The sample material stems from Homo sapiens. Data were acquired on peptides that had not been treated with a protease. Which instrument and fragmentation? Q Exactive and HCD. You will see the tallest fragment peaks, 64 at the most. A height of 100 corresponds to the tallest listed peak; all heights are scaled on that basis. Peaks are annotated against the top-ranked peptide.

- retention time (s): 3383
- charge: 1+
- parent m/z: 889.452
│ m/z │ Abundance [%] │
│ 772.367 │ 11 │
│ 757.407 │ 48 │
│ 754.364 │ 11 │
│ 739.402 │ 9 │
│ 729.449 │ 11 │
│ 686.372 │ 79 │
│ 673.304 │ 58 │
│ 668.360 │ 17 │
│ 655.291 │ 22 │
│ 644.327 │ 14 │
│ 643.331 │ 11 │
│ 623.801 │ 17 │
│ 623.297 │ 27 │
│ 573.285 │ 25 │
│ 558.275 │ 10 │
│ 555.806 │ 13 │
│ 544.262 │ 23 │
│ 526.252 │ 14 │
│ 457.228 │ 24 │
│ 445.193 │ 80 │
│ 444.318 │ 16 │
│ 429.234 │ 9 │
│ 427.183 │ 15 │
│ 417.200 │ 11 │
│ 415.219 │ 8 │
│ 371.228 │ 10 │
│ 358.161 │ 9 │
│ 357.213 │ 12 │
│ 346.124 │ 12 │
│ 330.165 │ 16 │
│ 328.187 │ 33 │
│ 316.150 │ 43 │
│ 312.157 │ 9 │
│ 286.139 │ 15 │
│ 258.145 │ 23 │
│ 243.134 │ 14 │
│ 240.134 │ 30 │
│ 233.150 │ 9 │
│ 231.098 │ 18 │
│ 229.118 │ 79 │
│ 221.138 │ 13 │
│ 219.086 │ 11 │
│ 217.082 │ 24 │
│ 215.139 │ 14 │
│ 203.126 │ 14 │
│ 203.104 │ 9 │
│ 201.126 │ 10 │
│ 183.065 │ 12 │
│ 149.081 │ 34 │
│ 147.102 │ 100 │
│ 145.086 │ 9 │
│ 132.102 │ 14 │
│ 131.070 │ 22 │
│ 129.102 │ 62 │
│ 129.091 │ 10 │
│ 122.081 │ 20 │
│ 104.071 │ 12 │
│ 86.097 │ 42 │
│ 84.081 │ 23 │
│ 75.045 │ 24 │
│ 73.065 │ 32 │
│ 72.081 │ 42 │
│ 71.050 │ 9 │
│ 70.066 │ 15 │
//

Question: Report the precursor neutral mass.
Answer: 888.445 Da. Working: subtract the proton mass 1.00728 from the m/z, then multiply by 1.

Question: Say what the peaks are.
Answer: 229.118 = b2 +VE, 328.187 = b3 +V, 457.228 = b4 +E, 558.275 = b5 +T, 673.304 = b6 +D, 772.367 = b7 +V, 415.219 = y4-H2O, 544.262 = y5-H2O, 643.331 = y6-H2O, 655.291 = b6-H2O, 754.364 = b7-H2O, 201.126 = a2, 429.234 = a4, 312.157 = internal VET-H2O, 316.150 = internal TDV, 330.165 = internal VET, 346.124 = internal ETD, 358.161 = internal EVE, 445.193 = internal VETD, 72.081 = imm. V

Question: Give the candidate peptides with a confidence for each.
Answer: VEVETDVV - confident